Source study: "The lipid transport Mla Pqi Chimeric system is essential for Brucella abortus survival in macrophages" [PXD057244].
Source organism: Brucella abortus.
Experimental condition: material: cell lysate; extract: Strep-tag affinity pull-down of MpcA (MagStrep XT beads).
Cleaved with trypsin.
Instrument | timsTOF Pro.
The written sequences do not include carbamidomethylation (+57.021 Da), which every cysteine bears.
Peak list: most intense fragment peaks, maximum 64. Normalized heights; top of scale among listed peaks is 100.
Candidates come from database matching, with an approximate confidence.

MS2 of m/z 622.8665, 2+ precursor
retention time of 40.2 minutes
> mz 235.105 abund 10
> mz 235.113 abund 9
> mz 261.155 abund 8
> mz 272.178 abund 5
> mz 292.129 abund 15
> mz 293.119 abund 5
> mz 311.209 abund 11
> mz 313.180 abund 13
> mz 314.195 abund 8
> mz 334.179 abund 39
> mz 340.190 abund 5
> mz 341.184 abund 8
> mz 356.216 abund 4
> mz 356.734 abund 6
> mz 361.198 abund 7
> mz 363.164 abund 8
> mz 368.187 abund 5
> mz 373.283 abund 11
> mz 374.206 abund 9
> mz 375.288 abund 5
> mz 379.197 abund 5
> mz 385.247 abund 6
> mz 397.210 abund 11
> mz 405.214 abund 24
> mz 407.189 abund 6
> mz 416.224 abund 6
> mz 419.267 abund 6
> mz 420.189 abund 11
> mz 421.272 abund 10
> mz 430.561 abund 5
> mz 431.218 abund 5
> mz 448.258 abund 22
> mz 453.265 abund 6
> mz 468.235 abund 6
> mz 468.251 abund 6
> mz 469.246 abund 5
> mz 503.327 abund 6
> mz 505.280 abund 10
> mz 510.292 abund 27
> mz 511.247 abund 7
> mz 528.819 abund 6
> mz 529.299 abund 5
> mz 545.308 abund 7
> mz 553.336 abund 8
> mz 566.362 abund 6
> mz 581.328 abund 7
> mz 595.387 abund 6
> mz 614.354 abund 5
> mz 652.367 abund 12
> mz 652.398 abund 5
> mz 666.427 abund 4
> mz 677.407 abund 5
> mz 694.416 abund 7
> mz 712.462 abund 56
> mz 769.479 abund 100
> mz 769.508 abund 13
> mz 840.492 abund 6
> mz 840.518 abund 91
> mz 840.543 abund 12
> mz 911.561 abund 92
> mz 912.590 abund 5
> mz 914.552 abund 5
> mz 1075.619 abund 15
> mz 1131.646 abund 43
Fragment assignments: {"y_3+": 373.283, "y_6+": 712.462, "y_6++": 356.734, "y_7+": 769.479, "y_7++": 385.247, "y_8+": 840.518, "y_9+": 911.561, "y_11+": 1131.646, "b_3+": 334.179, "b_4+": 405.214, "y_10-NH3++": 529.299, "precursor-NH3++": 614.354, "int. GYA": 292.129, "int. PIE": 340.190, "int. IEL": 356.216, "int. GPIE": 397.210}
Candidates:
1. IGYAAGPIELIK [99%]
PTMs: none; Elemental formula: C59H97N13O16; Mass error: +0.7 ppm; Explained intensity: 57%; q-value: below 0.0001; Measured neutral mass: 1243.718 Da